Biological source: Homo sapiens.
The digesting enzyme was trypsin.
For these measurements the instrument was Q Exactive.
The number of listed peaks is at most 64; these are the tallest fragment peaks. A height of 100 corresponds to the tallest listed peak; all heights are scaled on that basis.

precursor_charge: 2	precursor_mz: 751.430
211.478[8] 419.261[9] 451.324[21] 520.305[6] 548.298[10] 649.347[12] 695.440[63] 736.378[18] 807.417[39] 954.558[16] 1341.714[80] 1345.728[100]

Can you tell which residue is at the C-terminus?
It is lysine (K).

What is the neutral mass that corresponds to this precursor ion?
1500.845 Da, obtained as 2 × (m/z − 1.00728).

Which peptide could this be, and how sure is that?
1. [TMTpro]-NETSAPFK[TMTpro] | 0.99

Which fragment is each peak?
419.261 -> b1, 451.324 -> y1, 520.305 -> a2, 548.298 -> b2, 649.347 -> b3, 695.440 -> y3, 736.378 -> b4, 807.417 -> b5, 954.558 -> y6